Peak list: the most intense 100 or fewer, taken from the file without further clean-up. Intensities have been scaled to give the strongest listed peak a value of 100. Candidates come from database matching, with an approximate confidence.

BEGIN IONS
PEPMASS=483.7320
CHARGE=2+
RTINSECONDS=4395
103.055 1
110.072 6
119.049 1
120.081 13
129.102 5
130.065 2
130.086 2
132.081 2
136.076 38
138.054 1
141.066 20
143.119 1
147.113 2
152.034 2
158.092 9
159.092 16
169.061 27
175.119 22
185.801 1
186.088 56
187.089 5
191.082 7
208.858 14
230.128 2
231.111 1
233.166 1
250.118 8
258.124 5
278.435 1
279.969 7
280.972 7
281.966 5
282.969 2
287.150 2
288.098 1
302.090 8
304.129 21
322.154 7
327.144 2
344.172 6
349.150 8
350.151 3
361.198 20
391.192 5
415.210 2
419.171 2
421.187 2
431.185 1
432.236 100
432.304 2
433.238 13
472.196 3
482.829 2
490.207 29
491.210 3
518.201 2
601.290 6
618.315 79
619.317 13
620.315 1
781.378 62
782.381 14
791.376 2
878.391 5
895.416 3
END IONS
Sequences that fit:
* ANYWAWR (0.99)
Calculated monoisotopic mass: 965.4508 Da | Share of listed intensity explained: 74% | Bond coverage: 6 of 6 | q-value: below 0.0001 | Observed mass: 965.449 Da
Ion assignments: 432.24 y3, 618.32 y4, 781.38 y5, 186.09 b2, 136.08 imm. Y, 169.06 b2-NH3, 175.12 y1, 361.20 y2, 159.09 imm. W, 782.38 y5 iso1, 433.24 y3 iso1, 619.32 y4 iso1, 158.09 a2, 349.15 b3, 322.15 int YW-CO, 601.29 y4-NH3, 344.17 y2-NH3, 187.09 b2 iso1, 258.12 int WA, 878.39 y6-NH3, 391.19 y5^2+, 895.42 y6, 350.15 int YW, 518.20 b4-NH3, 415.21 y3-NH3, 230.13 int WA-CO, 421.19 int YWA, 620.32 y4 iso2

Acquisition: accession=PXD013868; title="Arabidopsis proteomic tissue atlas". Sample from Arabidopsis thaliana. Tissues homogenized, trypsin digested; full proteome fractionated by hydrophilic strong anion exchange (24 fractions), phosphopeptides IMAC-enriched and basic RP fractionated; native SEC (Superose 6, 80 fractions); DDA on Q Exactive HF. Sample details: strain: Columbia-0; genotype: wild type. Digested with trypsin. Which instrument and fragmentation? Q Exactive HF and HCD.